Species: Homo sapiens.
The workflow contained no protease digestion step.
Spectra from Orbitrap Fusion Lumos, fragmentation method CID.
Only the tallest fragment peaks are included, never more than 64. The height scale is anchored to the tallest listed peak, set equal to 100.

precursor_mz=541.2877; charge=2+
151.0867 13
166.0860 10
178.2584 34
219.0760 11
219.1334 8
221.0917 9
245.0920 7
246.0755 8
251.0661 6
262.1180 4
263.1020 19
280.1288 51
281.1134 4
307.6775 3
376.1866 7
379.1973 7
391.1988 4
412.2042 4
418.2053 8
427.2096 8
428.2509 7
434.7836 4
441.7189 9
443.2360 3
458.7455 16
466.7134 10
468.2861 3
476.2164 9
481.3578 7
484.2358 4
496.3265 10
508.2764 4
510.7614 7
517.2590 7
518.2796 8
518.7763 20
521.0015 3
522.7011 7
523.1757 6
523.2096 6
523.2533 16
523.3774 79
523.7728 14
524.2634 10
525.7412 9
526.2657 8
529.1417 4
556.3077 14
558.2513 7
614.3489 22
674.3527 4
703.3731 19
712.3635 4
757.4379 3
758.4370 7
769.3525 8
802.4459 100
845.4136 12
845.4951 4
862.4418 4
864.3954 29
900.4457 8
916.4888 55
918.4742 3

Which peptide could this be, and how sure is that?
  KALDQFVNF	very strong, 99%

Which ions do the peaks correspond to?
mz,ion
166.0860,y1 +F
280.1288,y2 +N
379.1973,y3 +V
526.2657,y4 +F
769.3525,y6 +DQ
428.2509,b4
556.3077,b5 +Q
703.3731,b6 +F
802.4459,b7 +V
916.4888,b8 +N
458.7455,b8++
262.1180,y2-H2O
263.1020,y2-NH3

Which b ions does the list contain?
b4, b5, b6, b7 and b8.

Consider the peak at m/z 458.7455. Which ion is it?
m/z: 458.7455 | Ion: b8++ | Description: the first 8 residues (KALDQFVN), charge 2+

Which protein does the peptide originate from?
Structural maintenance of chromosomes protein 3 (SMC3, Q9UQE7), residues 985 to 993.

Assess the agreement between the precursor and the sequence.
A theoretical m/z of 541.2875 puts the error at +0.4 ppm.